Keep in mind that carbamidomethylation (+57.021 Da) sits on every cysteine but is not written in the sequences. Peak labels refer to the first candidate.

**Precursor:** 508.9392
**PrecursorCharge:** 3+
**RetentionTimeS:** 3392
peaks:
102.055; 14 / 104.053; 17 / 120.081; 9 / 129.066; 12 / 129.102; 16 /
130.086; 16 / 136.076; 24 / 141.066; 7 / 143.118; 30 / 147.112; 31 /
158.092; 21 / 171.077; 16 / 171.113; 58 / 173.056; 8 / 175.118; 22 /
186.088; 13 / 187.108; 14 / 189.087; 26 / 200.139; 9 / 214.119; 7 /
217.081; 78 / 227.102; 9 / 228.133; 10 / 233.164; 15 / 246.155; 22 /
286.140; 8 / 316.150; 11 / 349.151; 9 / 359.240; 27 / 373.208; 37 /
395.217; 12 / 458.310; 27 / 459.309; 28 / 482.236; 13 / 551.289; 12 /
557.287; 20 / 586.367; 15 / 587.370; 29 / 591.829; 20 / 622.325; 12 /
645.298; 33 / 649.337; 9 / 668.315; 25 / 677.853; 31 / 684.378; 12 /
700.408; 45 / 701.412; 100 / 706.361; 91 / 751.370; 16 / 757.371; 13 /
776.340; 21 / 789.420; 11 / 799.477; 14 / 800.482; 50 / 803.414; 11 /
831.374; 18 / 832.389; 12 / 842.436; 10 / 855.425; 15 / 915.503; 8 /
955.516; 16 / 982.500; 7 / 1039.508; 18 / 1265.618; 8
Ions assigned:
mz,ion
147.112,y1 +K
373.208,y3 +PE
187.108,y3++
557.287,y5 +PS
842.436,y7 +RE
955.516,y8 +L
591.829,y11++ +GAV
649.337,y12++ +N[+0.9840]
677.853,y13++ +G
706.361,y14++ +G
171.113,b2 +LG
228.133,b3 +G
129.102,y1-H2O
130.086,y1-NH3
668.315,y6-H2O
143.118,a2
200.139,a3
102.055,immonium E
Top candidate: LGGN[+0.9840]GAVLREPSPEK, confident
Calculated monoisotopic mass: 1523.7944 Da; Intensity explained: 33%; Cleavages seen: 9 of 14; Organism: Rhizobium johnstonii; Observed mass: 1523.796 Da

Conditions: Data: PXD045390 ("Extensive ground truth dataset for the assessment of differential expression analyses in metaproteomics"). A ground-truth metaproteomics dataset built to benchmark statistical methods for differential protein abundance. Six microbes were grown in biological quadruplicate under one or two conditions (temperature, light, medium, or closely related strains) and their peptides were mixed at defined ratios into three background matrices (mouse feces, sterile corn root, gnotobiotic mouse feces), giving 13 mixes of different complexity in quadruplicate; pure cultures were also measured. enzyme=trypsin. Spectra were acquired by HCD fragmentation; the instrument was Orbitrap Exploris 480.